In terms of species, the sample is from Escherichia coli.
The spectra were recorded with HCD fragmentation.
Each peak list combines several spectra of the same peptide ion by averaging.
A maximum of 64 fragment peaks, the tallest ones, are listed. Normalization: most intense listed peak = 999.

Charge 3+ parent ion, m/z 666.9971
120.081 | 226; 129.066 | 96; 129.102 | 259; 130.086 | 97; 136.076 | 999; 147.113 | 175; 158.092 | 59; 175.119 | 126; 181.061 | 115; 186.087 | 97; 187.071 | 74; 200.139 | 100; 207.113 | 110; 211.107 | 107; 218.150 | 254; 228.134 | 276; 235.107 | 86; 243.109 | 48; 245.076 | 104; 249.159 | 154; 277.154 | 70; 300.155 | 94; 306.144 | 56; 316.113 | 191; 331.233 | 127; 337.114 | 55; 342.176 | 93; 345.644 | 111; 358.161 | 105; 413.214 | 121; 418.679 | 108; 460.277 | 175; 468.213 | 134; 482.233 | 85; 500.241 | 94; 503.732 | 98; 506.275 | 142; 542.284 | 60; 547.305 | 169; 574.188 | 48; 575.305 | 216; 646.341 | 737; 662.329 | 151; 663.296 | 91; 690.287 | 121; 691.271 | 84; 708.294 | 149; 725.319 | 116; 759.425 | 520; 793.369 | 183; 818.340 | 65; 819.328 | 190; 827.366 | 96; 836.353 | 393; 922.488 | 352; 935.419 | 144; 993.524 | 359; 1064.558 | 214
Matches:
- VQNASY[Nitro]QVAAYLADEIAK (prob. 0.99)
Formula: C87H135N23O31
Interpreted peaks:
mz,ion
129.10,y1-18
130.09,y1-17
136.08,imm. Y
147.11,y1
158.09,int NA-28
186.09,int NA
187.07,int AD
200.14,a2
207.11,int AY-28
211.11,b2-17
218.15,y2
228.13,b2
235.11,int AY
243.11,int QN
245.08,int DE
249.16,int YL-28
277.15,int YL
300.16,int LAD
306.14,int AAY
316.11,int ADE
331.23,y3
337.11,int Y[Nitro]Q
342.18,b3
358.16,int DEI
413.21,b4
460.28,y4
482.23,b5-18
575.31,y5
646.34,y6
690.29,b6-18
691.27,b6-17
708.29,b6
759.43,y7
818.34,b7-18
819.33,b7-17
836.35,b7
922.49,y8
935.42,b8
993.52,y9
1064.56,y10